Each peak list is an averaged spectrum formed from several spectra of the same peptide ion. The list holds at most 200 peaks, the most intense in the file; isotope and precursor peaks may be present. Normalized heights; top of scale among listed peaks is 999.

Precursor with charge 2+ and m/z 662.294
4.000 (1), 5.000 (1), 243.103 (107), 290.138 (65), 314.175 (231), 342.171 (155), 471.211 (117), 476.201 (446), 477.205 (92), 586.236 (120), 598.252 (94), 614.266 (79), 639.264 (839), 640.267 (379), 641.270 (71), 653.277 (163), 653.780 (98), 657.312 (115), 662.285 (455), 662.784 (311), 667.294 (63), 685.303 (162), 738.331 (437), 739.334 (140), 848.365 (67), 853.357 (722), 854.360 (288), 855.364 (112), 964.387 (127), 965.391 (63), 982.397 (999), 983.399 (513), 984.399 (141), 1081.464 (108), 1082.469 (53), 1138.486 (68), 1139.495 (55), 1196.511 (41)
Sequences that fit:
  AGGGVEDVYGEDR	99%
Theoretical neutral mass: 1322.5739 Da
Share of listed intensity explained: 98%
Residues whose order the peaks leave open: A1-G2, G10-E11, D12-R13
Peaks accounted for:
mz,ion
243.103,b4+
290.138,y2+
314.175,a5+
342.171,b5+
471.211,b6+
476.201,y4+
477.205,y4+ M+1
586.236,b7+
598.252,y11++
639.264,y5+
640.267,y5+ M+1
641.270,y5+ M+2
653.277,precursor-H2O++
653.780,precursor-H2O++ M+1
657.312,a8+
662.285,precursor++
662.784,precursor++ M+1
667.294,b8-H2O+
685.303,b8+
738.331,y6+
739.334,y6+ M+1
848.365,b9+
853.357,y7+
854.360,y7+ M+1
855.364,y7+ M+2
964.387,y8-H2O+
965.391,y8-H2O+ M+1
982.397,y8+
983.399,y8+ M+1
984.399,y8+ M+2
1081.464,y9+
1082.469,y9+ M+1
1138.486,y10+
1139.495,y10+ M+1

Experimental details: Organism(s): Zea mays. MS/MS fragmentation: CID.